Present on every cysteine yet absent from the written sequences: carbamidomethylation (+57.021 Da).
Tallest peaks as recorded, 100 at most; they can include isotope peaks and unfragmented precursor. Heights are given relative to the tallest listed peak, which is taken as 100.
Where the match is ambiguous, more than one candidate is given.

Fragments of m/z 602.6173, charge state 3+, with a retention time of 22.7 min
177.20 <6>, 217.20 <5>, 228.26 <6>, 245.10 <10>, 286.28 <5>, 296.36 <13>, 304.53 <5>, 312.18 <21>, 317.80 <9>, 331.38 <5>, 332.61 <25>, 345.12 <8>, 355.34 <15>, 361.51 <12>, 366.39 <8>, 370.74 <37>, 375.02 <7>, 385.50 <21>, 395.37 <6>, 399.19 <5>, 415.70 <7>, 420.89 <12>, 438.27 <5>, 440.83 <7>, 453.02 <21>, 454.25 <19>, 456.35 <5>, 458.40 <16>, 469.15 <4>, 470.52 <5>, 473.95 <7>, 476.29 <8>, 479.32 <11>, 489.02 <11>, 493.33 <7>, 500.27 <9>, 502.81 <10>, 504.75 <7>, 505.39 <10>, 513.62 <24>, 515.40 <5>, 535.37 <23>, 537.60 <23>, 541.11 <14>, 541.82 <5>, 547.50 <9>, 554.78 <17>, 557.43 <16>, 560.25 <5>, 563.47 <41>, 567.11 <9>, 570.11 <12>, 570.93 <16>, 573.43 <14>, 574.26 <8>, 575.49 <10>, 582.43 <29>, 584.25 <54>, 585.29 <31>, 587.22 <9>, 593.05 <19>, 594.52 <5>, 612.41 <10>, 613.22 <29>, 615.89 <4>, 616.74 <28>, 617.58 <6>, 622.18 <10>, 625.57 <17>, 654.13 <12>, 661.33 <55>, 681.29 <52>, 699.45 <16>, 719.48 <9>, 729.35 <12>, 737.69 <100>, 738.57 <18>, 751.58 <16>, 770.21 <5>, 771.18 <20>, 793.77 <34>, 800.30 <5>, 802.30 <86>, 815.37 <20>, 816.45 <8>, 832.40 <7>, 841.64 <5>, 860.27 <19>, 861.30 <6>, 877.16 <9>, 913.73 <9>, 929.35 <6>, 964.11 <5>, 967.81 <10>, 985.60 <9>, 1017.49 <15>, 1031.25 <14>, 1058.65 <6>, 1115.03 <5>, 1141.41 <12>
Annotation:
  563.47 y4
  681.29 y11 2+
  737.69 y12 2+ +I
  802.30 y13 2+ +E
  860.27 y14 2+ +D
  587.22 b10 2+
  286.28 y2-NH3
  793.77 y13-H2O 2+
Interpretation: SDEIEKINDQAMEQR
How sure: 0.99
Chemical formula: C72H120N22O30S
Calculated monoisotopic mass: 1804.8261 Da
Share of listed intensity explained: 23%
Cleavages seen: 6 of 14
Protein: DNA gyrase subunit A (gyrA, A0A2T5IIJ2)
Stretches of unproven order: E5-Q10, M12-R15

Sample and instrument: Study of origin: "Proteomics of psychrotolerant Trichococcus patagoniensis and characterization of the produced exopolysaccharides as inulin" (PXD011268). Material from Trichococcus patagoniensis was analysed. Sample conditions: strain: DSM 18806T; material: cells; treatment: growth at 30 °C; extract: French press lysate, in-gel tryptic digest; fraction: gel slice a. Cleaved with trypsin. Instrument: LTQ Orbitrap (fragmentation by CID). MS2 resolution: low (0.5 m/z tolerance).